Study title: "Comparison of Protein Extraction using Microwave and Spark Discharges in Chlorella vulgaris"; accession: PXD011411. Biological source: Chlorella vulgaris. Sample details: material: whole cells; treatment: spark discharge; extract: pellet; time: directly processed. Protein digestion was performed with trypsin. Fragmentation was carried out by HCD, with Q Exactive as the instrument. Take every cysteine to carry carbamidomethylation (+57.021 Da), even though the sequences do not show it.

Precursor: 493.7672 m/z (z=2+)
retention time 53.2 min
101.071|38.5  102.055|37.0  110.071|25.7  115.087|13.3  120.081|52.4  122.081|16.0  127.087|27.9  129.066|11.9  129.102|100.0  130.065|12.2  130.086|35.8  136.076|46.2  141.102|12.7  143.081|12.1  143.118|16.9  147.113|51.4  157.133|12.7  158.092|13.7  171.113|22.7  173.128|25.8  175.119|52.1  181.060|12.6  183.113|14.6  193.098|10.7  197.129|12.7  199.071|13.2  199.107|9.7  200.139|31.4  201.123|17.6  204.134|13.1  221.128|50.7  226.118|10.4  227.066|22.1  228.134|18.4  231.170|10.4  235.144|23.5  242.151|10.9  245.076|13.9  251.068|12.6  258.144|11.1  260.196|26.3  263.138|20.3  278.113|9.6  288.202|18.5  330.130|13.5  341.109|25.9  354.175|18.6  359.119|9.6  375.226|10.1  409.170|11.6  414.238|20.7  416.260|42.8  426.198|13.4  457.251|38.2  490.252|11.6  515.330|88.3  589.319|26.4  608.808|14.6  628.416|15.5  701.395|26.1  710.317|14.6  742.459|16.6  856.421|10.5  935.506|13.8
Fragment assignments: y1 = 175.119, y2 = 288.202, y3 = 416.260, y4 = 515.330, y5 = 628.416, y6 = 742.459, b2 = 245.076, b3 = 359.119, y1-NH3 = 158.092, b2-H2O = 227.066, b3-H2O = 341.109, a1 = 102.055, imm. Q = 101.071
Best match: EDNIVQLR (very high)
PTMs: none
Chemical formula: C41H71N13O15
Monoisotopic mass: 985.5193 Da
Share of listed intensity explained: 27%
Stretches of unproven order: E1-D2